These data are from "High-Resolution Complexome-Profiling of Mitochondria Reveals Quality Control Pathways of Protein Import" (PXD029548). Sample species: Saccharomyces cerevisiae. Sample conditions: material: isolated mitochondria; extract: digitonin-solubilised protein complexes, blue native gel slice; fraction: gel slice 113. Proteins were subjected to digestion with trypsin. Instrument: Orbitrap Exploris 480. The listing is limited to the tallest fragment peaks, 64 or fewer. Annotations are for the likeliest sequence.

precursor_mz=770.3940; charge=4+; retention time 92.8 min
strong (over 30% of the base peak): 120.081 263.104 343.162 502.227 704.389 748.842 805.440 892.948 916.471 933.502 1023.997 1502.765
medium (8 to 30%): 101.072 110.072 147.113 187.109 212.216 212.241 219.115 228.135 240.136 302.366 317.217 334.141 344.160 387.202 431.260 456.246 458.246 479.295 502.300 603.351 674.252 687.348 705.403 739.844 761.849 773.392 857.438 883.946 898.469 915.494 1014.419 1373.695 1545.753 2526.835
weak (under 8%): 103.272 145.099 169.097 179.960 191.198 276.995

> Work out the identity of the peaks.
147.11 y1 +K
317.22 y3 +GI
431.26 y4 +N
502.30 y5 +A
603.35 y6 +T
704.39 y7 +T
805.44 y8 +T
933.50 y9 +Q
228.14 b2 +IN
343.16 b3 +D
456.25 b4 +L
1373.70 b11
687.35 b11(2+)
1545.75 b13 +AT
773.39 b13(2+)
857.44 b15(2+) +PA
892.95 b16(2+) +A
1024.00 b18(2+) +FD
915.49 y9-H2O
916.47 y9-NH3
458.25 y9-H2O(2+)
883.95 b16-H2O(2+)
169.10 PA internal
219.12 AF internal
240.14 PAA internal
263.10 DF internal
334.14 AFD internal
387.20 PAAF internal
502.23 PAAFD internal
101.07 immonium Q
110.07 immonium H
120.08 immonium F

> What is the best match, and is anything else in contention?
INDLLNKDFYHATPAAFDVQTTTANGIK 99%